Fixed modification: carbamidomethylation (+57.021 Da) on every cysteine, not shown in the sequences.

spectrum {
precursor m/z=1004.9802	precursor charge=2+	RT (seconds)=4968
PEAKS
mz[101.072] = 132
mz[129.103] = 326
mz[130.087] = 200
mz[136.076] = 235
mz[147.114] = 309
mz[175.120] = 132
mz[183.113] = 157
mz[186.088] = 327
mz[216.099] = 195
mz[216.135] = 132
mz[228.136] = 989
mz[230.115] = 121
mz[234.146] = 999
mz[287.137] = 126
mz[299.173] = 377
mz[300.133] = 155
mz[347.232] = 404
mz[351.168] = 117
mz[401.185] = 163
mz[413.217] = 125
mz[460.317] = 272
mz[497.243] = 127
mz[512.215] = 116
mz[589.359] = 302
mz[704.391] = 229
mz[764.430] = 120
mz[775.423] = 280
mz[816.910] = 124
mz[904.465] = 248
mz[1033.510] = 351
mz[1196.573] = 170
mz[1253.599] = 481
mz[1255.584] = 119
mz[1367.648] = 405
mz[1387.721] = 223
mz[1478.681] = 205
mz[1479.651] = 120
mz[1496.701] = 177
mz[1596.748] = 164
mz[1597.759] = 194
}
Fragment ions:
147.114  y1 +K
234.146  y2 +S
347.232  y3 +I
460.317  y4 +L
589.359  y5 +E
704.391  y6 +D
775.423  y7 +A
904.465  y8 +E
1033.510  y9 +E
1196.573  y10 +Y
1253.599  y11 +G
1367.648  y12 +N
1596.748  y14 +TQ
228.136  b2 +IN
299.173  b3 +A
413.217  b4 +N
129.103  y1-H2O
130.087  y1-NH3
216.135  y2-H2O
1478.681  y13-NH3
497.243  b5-NH3
186.088  int(NA)
216.099  int(NT)
230.115  int(TQ)
287.137  int(ANT)
300.133  int(NAN)
101.072  imm Q
136.076  imm Y
1597.759  y14 13C
Best match: INANTQNGYEEADELISK [almost certain]
PTMs: none; Formula: C84H133N23O34; Calculated mass: 2007.9385 Da; Mass error: +3.6 ppm; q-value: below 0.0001; Taxon: Candida albicans

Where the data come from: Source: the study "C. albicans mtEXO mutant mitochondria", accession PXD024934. Derived from Candida albicans. Recorded for this sample: material: isolated mitochondria; extract: FASP trypsin digest. Protease used: trypsin. Precursors were fragmented using HCD; instrument: LTQ Orbitrap Elite.